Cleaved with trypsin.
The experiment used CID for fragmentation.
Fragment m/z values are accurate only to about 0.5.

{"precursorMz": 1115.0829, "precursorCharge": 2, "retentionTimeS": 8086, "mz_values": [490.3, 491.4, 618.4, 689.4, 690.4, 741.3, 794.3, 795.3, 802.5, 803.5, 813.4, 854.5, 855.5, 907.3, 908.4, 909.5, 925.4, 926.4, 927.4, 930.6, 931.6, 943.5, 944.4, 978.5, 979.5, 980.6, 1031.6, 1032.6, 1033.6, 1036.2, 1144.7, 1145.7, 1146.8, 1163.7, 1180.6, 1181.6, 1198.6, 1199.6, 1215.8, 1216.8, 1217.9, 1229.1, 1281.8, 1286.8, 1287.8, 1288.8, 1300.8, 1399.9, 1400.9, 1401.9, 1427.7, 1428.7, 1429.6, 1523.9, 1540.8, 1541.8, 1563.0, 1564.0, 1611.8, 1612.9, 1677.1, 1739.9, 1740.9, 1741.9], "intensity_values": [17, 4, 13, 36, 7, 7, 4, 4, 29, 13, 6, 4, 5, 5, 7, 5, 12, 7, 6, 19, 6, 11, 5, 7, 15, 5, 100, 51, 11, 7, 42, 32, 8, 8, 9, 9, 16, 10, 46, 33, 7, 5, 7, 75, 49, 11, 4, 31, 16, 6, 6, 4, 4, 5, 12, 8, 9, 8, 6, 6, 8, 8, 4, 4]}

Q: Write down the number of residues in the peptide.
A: It has 21 residues.

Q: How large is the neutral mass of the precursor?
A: Multiplying (m/z − 1.00728) by 2 gives a neutral mass of 2228.151 Da.

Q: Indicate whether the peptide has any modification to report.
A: Modifications to report: none.

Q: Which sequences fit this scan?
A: ASYGSSNYIAAITQLAQTTLR, 0.99

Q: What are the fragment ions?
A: y4 490.3, y4 M+1 491.4, y5 618.4, y6 689.4, y6 M+1 690.4, y7 802.5, y7 M+1 803.5, b8-NH3 813.4, b9-H2O 925.4, y8 930.6, y8 M+1 931.6, b9 943.5, b9 M+1 944.4, y9 1031.6, y9 M+1 1032.6, y19++ 1036.2, y10 1144.7, y10 M+1 1145.7, b12-H2O 1180.6, b12 1198.6, b12 M+1 1199.6, y11 1215.8, y11 M+1 1216.8, y12 1286.8, y12 M+1 1287.8, y13 1399.9, y13 M+1 1400.9, b14 1427.7, b14 M+1 1428.7, b15-NH3 1523.9, b15 1540.8, b15 M+1 1541.8, y14 1563.0, y14 M+1 1564.0, b16 1611.8, b16 M+1 1612.9, y15 1677.1, b17 1739.9, b17 M+1 1740.9